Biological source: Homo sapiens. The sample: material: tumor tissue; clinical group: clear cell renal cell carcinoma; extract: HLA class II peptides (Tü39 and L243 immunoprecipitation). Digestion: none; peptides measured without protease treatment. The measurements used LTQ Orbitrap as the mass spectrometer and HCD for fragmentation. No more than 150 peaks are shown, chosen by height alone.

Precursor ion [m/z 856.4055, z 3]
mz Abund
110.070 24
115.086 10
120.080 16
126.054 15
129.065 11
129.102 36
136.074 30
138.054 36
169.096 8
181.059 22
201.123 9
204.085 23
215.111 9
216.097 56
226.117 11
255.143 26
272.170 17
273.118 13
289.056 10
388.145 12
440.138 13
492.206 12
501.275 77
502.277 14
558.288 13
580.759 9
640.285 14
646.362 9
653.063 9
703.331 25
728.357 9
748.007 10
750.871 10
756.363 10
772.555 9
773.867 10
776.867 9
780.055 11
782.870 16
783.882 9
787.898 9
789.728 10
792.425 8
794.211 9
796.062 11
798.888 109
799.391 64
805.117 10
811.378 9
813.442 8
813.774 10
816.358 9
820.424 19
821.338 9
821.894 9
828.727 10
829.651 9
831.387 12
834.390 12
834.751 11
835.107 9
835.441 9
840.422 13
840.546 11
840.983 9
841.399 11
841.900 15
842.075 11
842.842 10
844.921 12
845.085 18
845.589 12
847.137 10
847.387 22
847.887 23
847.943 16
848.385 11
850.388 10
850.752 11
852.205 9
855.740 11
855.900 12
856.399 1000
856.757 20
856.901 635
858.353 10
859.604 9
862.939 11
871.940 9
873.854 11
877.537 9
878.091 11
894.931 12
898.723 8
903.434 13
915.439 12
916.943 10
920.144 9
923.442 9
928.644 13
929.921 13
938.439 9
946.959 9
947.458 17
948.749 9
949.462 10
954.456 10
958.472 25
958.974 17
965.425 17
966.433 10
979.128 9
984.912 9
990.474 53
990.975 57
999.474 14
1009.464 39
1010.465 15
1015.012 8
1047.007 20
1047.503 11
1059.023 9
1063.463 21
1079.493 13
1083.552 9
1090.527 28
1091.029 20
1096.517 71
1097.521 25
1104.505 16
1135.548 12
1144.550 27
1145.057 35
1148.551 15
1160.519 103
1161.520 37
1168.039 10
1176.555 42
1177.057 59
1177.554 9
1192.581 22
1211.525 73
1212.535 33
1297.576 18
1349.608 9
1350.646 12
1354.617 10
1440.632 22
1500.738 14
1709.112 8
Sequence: SQGDSISSQLGPIHPPPRTSM[Oxidation]TEE
Confidence: probable, 90%
Modifications: oxidation on M21
Calculated mass: 2566.1969 Da
Error: -0.9 ppm
Matched intensity: 46%
Source protein: Far upstream element-binding protein 2 (KHSRP, Q92945)
Location: 125-148
Fragment matches:
| m/z | ion |
|---|---|
| 856.399 | prec+++ |
| 1160.519 | y10 |
| 1096.517 | y10-CH4SO |
| 1177.057 | y22++ M+1 |
| 990.975 | y18++ M+1 |
| 216.097 | b2 |
| 990.474 | y18++ |
| 1176.555 | y22++ |
| 1161.520 | y10 M+1 |
| 1145.057 | y22-CH4SO++ M+1 |
| 1090.527 | y20++ |
| 1144.550 | y22-CH4SO++ |
| 958.472 | y18-CH4SO++ |
| 1097.521 | y10-CH4SO M+1 |
| 110.070 | immonium H |
| 1063.463 | y9 |
| 1047.007 | y19++ |
| 1091.029 | y20++ M+1 |
| 1297.576 | y11 |
| 958.974 | y18-CH4SO++ M+1 |
| 947.458 | y17++ M+1 |
| 782.870 | y14++ |
| 841.900 | b17-NH3++ M+1 |
| 1500.738 | y14-CH4SO |
| 640.285 | y11-H2O++ |
| 999.474 | y9-CH4SO |
| 273.118 | b3 |
| 903.434 | y16++ |
| 894.931 | y16-NH3++ |
| 388.145 | b4 |
| 1047.503 | y19++ M+1 |
| 841.399 | b17-NH3++ |
| 1168.039 | y22-NH3++ |
| 773.867 | y14-H2O++ |
| 750.871 | y14-CH4SO++ |
| 850.388 | prec-H2O+++ |
| 946.959 | y17++ |
| 580.759 | y10++ |
| 1177.554 | y22++ M+2 |
| 938.439 | y17-NH3++ |
| 1015.012 | y19-CH4SO++ |
Looks chimeric with: DTQFVRFDSDAASPR, 2+, precursor 856.41. Ions: y2 272.170, b4 492.206, y5 501.275, y7 703.331, y9 965.425, b8 1009.464, b10 1211.525, b13 1440.632